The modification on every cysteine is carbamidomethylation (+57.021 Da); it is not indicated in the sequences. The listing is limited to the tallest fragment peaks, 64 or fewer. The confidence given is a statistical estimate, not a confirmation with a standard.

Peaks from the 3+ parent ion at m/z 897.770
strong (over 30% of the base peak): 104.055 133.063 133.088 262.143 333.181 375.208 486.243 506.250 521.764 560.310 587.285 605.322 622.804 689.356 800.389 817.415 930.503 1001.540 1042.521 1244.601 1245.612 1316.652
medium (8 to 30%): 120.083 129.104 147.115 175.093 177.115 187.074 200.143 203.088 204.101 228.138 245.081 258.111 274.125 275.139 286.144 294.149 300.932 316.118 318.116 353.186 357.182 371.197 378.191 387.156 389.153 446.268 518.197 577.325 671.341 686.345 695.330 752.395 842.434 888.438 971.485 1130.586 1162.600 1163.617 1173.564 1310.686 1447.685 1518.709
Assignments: 147.12 -> y1, 262.14 -> y2, 333.18 -> y3, 446.27 -> y4, 560.31 -> y5, 689.36 -> y6, 817.42 -> y7, 930.50 -> y8, 1001.54 -> y9, 1130.59 -> y10, 1245.61 -> y11, 1316.65 -> y12, 1447.69 -> y13, 286.14 -> b3, 357.18 -> b4, 842.43 -> b8, 971.49 -> b9, 486.24 -> b9^2, 1042.52 -> b10, 521.76 -> b10^2, 1173.56 -> b11, 587.29 -> b11^2, 1244.60 -> b12, 622.80 -> b12^2, 129.10 -> y1-H2O, 671.34 -> y6-H2O, 800.39 -> y7-NH3, 175.09 -> int. AM-CO, 187.07 -> int. AD, 200.14 -> int. AK, 203.09 -> int. AM, 228.14 -> int. NI, 245.08 -> int. DE, 258.11 -> int. QE, 274.13 -> int. AMA, 316.12 -> int. ADE, 318.12 -> int. MAD, 353.19 -> int. IQE-H2O, 371.20 -> int. IQE, 387.16 -> int. ADEA, 389.15 -> int. AMAD, 104.06 -> imm M
Potential peptides:
* N[+0.9840]GLAKDELEAMAMADEAIQENIADK [0.95]
Modified residues: deamidation on N1
Chemical formula: C111H183N29O44S2
Matched intensity: 74%
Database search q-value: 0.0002
Protein match: Leucine--tRNA ligase (leuS, A0A1D2L472)
Organism: Brochothrix thermosphacta
Precursor neutral mass: 2690.288 Da
Order taken from the database: N1-L3, K5-L8

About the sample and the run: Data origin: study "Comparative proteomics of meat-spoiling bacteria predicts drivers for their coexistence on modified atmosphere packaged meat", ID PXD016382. The sample: material: bacterial cells; medium: meat simulation medium; time: exponential growth phase. Cleaved with trypsin. Acquisition: HCD on Q Exactive HF-X.